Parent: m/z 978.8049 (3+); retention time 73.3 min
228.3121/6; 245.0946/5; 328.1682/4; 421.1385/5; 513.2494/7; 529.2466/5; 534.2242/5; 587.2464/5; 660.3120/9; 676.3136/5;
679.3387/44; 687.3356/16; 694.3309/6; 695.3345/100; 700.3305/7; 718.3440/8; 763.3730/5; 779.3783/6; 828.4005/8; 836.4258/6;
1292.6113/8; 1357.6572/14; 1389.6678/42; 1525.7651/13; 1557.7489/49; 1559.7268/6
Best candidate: GM(ox)DTLALPMVANFPAPPTEEASTAIW(diox)R
Est. probability: 35%
Neutral mass: 2933.393 Da
Assigned peaks:
328.1682  internal PMV
421.1385  b4
513.2494  internal PMVAN
534.2242  b5
587.2464  b6-18
695.3345  y12^2
700.3305  b7-18
718.3440  b7
779.3783  y14^2
836.4258  y7
1292.6113  y11
1389.6678  y12
1557.7489  y14

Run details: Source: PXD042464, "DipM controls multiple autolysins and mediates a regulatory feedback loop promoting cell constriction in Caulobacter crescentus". The sample was taken from Caulobacter vibrioides. Sample details: strain: NA1000 derivative; material: cells; extract: anti-FLAG co-immunoprecipitation after formaldehyde crosslinking. Digest: trypsin. Mass spectrometer: Q Exactive Plus. Fragmentation method: HCD.